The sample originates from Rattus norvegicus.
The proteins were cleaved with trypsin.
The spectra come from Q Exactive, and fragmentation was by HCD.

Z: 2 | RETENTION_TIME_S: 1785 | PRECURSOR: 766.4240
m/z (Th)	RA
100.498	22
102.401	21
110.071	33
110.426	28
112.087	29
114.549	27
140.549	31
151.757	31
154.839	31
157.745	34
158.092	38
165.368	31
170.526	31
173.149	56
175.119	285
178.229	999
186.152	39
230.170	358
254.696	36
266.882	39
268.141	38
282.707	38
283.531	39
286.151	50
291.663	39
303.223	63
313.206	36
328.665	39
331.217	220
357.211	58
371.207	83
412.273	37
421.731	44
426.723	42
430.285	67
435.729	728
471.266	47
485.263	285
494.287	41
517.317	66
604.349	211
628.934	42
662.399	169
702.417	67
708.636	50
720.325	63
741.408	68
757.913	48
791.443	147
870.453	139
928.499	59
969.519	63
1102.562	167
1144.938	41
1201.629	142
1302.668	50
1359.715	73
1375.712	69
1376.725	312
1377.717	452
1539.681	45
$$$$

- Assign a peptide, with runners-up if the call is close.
  [TMT6plex]-TVSSHEVFLQR
Estimated probability: 0.99

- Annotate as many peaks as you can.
  * 175.119 = y1
* 662.399 = y5
* 791.443 = y6
* 928.499 = y7
* 1102.562 = y9
* 1201.629 = y10
* 331.217 = b1
* 430.285 = b2
* 517.317 = b3
* 604.349 = b4
* 741.408 = b5
* 371.207 = b5^2
* 870.453 = b6
* 435.729 = b6^2
* 969.519 = b7
* 485.263 = b7^2
* 158.092 = y1-NH3
* 286.151 = y2-NH3
* 412.273 = b2-H2O
* 426.723 = b6-H2O^2
* 303.223 = a1
* 757.913 = prec-NH3^2
* 110.071 = H immonium
* 112.087 = R-NH3 immonium
* 230.170 = tag ion

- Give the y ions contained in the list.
  y1, y5, y6, y7, y9 and y10.

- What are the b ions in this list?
  b1, b2, b3, b4, b5, b6 and b7.

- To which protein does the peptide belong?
  Sorting nexin-5 (Snx5, B1H267), residues 139 to 149 (other genes whose proteins hold it: 1).

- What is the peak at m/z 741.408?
  The peak at m/z 741.408 comes from b5, that is, the first 5 residues (TVSSH), charge 1+.